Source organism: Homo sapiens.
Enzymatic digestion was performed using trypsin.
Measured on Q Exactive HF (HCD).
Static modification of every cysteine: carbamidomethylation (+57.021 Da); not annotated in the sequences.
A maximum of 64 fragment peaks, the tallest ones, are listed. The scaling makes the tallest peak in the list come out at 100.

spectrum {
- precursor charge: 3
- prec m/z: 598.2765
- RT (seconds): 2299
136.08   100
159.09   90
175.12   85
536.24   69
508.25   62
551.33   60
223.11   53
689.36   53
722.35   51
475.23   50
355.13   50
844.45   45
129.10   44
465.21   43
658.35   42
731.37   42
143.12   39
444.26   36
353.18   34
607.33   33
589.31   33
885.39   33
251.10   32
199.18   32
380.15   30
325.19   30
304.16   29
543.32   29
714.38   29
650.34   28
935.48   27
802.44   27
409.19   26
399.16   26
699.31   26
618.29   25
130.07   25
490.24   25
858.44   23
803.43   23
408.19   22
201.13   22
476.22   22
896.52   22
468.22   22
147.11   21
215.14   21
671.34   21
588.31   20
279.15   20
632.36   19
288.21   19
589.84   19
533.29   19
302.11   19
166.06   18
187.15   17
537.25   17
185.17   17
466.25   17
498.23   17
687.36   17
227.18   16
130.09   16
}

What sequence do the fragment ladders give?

Charge 3+ and m/z 598.2765 put the neutral mass of the precursor at 1791.808 Da.

y ladder, read from the C-terminal end, beginning with water plus a proton (19.018):
y1 175.12: +156.10 = R
y3 409.19: +234.07 = tentatively M(+15.99) + S, order unknown
y4 508.25: +99.06 = V
y5 607.33: +99.08 = V
y6 722.35: +115.02 = D
MH+ minus the last y ion: 1070.46 = unidentified residues

The b series is read from the N-terminus and starts from a proton (1.007):
b1 166.06: +165.05 = H with the terminal +27.99
b2 279.15: +113.09 = L/I
b3 408.19: +129.04 = E
b4 465.21: +57.02 = G
b5 536.24: +71.03 = A
b6 699.31: +163.07 = Y
b(n) 885.39: +186.08 = tentatively W, or A + D, or E + G, order unknown

From b 885.39, y 722.35 and the neutral mass: 186.08 = W

These singly charged ions give only part of the sequence: [Formyl]-HLEGAY<186.08>WDVV<234.07>R. L stands for leucine or isoleucine, which have the same mass.

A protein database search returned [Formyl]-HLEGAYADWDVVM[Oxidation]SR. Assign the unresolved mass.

- AD: calculated 186.064, observed 186.08
- M[Oxidation]S: calculated 234.067, observed 234.07
The whole peptide comes to 1791.789 Da, against 1791.808 measured.

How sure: 0.85
Assigned peaks: 136.08 immonium Y; 159.09 immonium W; 175.12 y1; 536.24 b5; 508.25 y4; 722.35 y6; 465.21 b4; 658.35 y6-64; 607.33 y5; 589.31 y5-18; 885.39 b8; 304.16 y5(2+); 543.32 y5-64; 409.19 y3; 699.31 b6; 490.24 y4-18; 408.19 b3; 279.15 b2; 166.06 b1